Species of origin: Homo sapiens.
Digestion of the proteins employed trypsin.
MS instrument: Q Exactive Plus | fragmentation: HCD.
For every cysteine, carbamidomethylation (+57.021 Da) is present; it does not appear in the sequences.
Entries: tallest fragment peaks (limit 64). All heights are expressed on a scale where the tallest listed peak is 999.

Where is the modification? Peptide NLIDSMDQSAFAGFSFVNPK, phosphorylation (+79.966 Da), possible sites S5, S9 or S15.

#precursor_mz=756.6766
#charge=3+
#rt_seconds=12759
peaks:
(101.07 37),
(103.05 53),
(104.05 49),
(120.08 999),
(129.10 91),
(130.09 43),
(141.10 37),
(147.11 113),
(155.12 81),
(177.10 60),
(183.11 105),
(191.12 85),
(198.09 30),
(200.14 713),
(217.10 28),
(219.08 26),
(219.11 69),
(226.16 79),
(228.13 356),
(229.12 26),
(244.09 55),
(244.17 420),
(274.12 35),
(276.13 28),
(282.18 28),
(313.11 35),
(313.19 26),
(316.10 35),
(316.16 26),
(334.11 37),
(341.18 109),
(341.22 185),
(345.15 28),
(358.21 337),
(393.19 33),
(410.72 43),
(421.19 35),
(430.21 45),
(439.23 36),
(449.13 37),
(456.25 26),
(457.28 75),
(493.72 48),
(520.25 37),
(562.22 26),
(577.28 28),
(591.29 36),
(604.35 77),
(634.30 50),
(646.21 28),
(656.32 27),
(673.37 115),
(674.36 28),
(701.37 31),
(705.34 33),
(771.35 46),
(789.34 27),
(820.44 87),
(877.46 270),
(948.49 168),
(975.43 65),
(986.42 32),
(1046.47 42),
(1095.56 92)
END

Localization to S15 is in line with y8+ at 975.43 and y9+ at 1046.47; localization to S9 is not. With the modification on S15 there is a fit to b7+ at 789.34, y8+ at 975.43 and y9+ at 1046.47; with it on S5 there is not. Position of the modification: S15. Written out: NLIDSMDQSAFAGFS(+79.97)FVNPK.

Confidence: very high
Labelled peaks: 101.07 is immonium Q; 104.05 is immonium M; 120.08 is immonium F; 129.10 is y1-H2O+; 130.09 is y1-NH3+; 147.11 is y1+; 191.12 is internal-AF-CO; 200.14 is a2+; 219.08 is internal-SM; 219.11 is internal-AF; 226.16 is y2-H2O+; 228.13 is b2+; 229.12 is internal-ID; 244.09 is internal-DQ; 244.17 is y2+; 276.13 is internal-FAG; 316.10 is internal-DSM-H2O; 334.11 is internal-DSM; 341.18 is y3-NH3+; 341.22 is b3+; 358.21 is y3+; 410.72 is y7-H3PO4++; 439.23 is y8-H3PO4++; 449.13 is internal-DSMD; 457.28 is y4+; 604.35 is y5+; 673.37 is y6-H3PO4+; 771.35 is y6+; 789.34 is b7+; 820.44 is y7-H3PO4+; 877.46 is y8-H3PO4+; 948.49 is y9-H3PO4+; 975.43 is y8+; 986.42 is b9-H2O+; 1046.47 is y9+; 1095.56 is y10-H3PO4+